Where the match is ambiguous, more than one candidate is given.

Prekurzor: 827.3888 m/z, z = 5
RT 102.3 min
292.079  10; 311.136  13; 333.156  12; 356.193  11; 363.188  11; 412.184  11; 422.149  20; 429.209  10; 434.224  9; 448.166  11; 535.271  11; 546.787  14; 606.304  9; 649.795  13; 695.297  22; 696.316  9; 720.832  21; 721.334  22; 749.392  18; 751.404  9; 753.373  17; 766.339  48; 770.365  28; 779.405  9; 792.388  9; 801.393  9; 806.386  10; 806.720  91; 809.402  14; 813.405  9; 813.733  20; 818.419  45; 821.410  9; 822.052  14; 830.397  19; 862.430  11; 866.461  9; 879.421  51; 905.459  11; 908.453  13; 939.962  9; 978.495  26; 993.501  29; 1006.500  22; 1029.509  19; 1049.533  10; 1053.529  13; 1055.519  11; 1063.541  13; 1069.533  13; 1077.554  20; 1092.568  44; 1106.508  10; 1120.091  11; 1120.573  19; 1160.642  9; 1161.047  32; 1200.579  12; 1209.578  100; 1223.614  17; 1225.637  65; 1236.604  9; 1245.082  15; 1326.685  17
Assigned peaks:
mz,ion
292.079,int. MC(cam)
333.156,int. NFA
363.188,y3
422.149,int. C(cam)NF
434.224,y4
535.271,y5
546.787,b10++
695.297,y6
749.392,b7
766.339,y7
792.388,y15++
806.720,y23+++
830.397,y24+++
879.421,y8
939.962,y18++
978.495,y9
993.501,b9
1049.533,y10
1092.568,b10
1120.573,y11
1161.047,y22++
1200.579,y23-H2O++
1209.578,y23++
1223.614,b11
1245.082,y24++
Potential peptides:
* AIESGKYPFVMC(cam)NFAPPDMVGHTGKYDAAVIAC(cam)TATDK | 90%
PTMs: carbamidomethylation on C12 and carbamidomethylation on C33
Monoisotopic mass: 4131.9203 Da
Matched intensity: 52%
Bonds covered: 18 of 37
Order not fixed by the main ion series: A1-Y7, P8-F9, C12-F14, P17-V20, G21-T23, G24-D27, T36-K38

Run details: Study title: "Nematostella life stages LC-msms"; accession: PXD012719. Organism of origin: Nematostella vectensis. Proteins were digested with trypsin. Recorded with HCD fragmentation (instrument: Q Exactive).